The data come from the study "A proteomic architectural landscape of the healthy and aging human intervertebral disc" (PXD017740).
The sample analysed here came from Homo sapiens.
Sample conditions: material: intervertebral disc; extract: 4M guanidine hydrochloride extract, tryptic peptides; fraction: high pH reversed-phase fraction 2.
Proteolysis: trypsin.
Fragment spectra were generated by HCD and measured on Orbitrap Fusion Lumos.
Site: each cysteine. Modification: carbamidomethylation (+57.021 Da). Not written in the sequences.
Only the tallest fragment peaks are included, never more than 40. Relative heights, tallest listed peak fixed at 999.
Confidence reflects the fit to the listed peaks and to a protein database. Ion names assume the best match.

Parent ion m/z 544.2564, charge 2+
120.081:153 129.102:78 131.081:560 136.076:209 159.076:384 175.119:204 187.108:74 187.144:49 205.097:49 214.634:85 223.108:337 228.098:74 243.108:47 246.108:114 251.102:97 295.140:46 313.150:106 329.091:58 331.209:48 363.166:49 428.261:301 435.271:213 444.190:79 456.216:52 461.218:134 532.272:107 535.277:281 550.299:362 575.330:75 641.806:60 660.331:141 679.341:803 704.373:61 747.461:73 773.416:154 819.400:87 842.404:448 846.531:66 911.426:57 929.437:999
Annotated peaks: {"y1": 175.119, "y3": 435.271, "y4": 550.299, "y5": 679.341, "y6": 842.404, "y7": 929.437, "b2": 159.076, "b3": 246.108, "y7-H2O": 911.426, "y7-H2O++": 456.216, "b3-H2O": 228.098, "a2": 131.081, "SY-CO internal": 223.108, "SY internal": 251.102, "immonium F": 120.081, "immonium Y": 136.076}
Shortlist:
1. SASYEDFIR | 0.99
PTMs: none
Elemental formula: C48H70N12O17
Calculated mass: 1086.4982 Da
Precursor error: +0.1 ppm
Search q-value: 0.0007
Source protein: Fibronectin type III domain-containing protein 1 (FNDC1, Q4ZHG4)
Cleavage: one end was not made by the enzyme